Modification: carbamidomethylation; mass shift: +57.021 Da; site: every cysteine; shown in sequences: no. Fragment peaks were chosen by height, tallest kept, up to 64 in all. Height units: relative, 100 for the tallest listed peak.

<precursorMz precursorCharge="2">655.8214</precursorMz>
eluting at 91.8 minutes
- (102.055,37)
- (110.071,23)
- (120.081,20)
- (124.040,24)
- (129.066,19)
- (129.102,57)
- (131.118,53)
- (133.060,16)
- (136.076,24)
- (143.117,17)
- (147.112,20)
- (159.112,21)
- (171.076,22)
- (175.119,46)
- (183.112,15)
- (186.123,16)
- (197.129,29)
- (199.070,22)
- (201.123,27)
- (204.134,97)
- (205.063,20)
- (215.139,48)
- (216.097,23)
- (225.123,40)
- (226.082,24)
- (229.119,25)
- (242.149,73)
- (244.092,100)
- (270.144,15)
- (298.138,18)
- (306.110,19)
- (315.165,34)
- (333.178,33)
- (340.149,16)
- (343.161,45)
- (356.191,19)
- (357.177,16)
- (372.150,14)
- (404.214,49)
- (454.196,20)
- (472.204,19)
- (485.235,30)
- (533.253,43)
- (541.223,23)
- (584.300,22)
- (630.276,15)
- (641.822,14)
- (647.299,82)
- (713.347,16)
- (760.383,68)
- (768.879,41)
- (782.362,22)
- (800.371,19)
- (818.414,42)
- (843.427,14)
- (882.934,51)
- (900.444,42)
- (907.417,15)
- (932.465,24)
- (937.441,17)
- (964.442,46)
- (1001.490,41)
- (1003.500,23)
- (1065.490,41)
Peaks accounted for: imm(E) at 102.055 | imm(H) at 110.071 | y1-H2O at 129.102 | y1 at 147.112 | b3-NH3 at 340.149 | b3 at 357.177 | y4 at 404.214 | b5 at 485.235 | precursor-NH3(2+) at 647.299 | b9 at 907.417 | y10-NH3 at 937.441 | b10 at 964.442
Sequence: QEVAGTPHSGAEK - low
Measured neutral mass: 1309.628 Da

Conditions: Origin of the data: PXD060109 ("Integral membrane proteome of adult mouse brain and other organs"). Sample: Mus musculus. The sample: genotype: wild type; material: bladder; extract: integral membrane fraction (carbonate-extracted); time: adult. Proteins were cut into peptides with trypsin.